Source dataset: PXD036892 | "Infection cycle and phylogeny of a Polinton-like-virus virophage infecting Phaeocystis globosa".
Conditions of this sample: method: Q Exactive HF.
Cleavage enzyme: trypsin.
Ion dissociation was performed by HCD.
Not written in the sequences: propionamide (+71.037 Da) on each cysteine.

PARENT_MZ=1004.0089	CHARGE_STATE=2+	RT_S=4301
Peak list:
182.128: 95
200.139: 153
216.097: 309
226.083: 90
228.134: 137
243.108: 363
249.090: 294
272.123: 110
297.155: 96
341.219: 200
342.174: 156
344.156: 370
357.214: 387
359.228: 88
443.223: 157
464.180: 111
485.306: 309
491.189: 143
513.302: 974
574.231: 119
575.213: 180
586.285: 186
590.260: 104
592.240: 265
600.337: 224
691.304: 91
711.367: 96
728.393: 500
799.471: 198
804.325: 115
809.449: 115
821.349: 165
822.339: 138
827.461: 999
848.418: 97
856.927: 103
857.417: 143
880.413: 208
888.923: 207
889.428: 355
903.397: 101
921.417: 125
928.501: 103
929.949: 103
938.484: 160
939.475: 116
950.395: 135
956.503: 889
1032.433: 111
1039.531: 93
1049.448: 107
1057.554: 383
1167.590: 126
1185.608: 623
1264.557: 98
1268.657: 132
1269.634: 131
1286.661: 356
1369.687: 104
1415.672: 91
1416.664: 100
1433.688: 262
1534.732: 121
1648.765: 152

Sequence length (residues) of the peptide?
Number of residues: 18.

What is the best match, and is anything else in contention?
KIDGVSQVETQTM[+15.9949]TNQVL (0.99)

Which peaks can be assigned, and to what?
y3 (359.228) | b3 (357.214) | b5 (513.302) | b6 (600.337) | b7 (728.393) | b8 (827.461) | b9 (956.503) | b10 (1057.554) | b11 (1185.608) | b12 (1286.661) | b13 (1433.688) | b14 (1534.732) | b16 2+ (888.923) | y3-H2O (341.219) | b7-NH3 (711.367) | b8-H2O (809.449) | b9-H2O (938.484) | b9-NH3 (939.475) | b10-H2O (1039.531) | b11-H2O (1167.590) | b12-H2O (1268.657) | b12-NH3 (1269.634) | b13-CH4SO (1369.687) | b13-H2O (1415.672) | b13-NH3 (1416.664) | b16-NH3 2+ (880.413) | b17-NH3 2+ (929.949) | a5 (485.306) | a8 (799.471) | int(QV-CO) (200.139) | int(SQ) (216.097) | int(QV) (228.134) | int(NQ) (243.108) | int(TM[+15.9949]) (249.090) | int(DGV) (272.123) | int(NQV) (342.174) | int(TNQ) (344.156) | int(TNQV) (443.223) | int(TM[+15.9949]TN) (464.180) | int(M[+15.9949]TNQ) (491.189) | b16 2+ isotope (889.428)

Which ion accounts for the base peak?
m/z 827.461 is assigned as b8, that is, the first 8 residues (KIDGVSQV), charge 1+.

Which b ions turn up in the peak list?
b3, b5, b6, b7, b8, b9, b10, b11, b12, b13, b14 and b16.